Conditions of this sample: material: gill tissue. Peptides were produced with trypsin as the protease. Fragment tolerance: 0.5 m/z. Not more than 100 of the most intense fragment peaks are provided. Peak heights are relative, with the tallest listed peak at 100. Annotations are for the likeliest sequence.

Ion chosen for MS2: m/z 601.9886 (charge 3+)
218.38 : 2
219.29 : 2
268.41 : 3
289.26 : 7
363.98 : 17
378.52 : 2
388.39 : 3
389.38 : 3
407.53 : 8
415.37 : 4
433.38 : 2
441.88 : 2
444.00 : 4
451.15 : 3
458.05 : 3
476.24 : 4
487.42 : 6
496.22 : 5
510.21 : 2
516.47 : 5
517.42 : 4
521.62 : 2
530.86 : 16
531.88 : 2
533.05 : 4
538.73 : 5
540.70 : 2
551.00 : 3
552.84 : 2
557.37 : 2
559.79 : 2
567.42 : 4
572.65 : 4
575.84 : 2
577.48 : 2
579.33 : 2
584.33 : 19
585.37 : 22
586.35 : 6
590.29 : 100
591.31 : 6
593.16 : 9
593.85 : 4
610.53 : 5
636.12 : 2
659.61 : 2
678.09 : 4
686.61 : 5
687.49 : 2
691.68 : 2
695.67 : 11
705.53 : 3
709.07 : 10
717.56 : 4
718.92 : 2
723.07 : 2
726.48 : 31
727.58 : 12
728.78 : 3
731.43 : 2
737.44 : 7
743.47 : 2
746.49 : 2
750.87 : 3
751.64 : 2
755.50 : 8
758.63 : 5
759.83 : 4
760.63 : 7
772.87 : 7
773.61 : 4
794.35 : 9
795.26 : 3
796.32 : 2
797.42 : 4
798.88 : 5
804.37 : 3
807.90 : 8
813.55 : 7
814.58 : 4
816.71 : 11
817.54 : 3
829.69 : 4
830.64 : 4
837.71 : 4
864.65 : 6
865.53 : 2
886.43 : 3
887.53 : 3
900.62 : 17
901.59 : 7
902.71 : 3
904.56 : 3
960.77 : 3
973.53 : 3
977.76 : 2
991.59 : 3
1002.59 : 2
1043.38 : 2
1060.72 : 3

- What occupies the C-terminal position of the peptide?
  Lysine, K.

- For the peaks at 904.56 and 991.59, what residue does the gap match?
  gap=87.03; residue=serine (S); residue mass=87.03

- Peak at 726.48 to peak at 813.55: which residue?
  A residue mass of 87.03, that of serine (S), matches the observed gap of 87.07.

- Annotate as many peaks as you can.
  289.26: y3
388.39: y4
726.48: y7
363.98: y7^2+
813.55: y8
407.53: y8^2+
900.62: y9
695.67: y14^2+
816.71: y16^2+
415.37: b4
585.37: b6
904.56: b9
991.59: b10
709.07: b14^2+
794.35: b16^2+
567.42: b6-18
755.50: b8-18
530.86: b11-18^2+
586.35: b6 iso1
727.58: y7 iso1
814.58: y8 iso1
901.59: y9 iso1

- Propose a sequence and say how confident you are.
  ATIEGLTSMSSPQLVAAK
Conf.: 99%
Could also be: none

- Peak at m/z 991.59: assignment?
  That's b10 at m/z 991.59, in other words the first 10 residues (ATIEGLTSMS), charge 1+.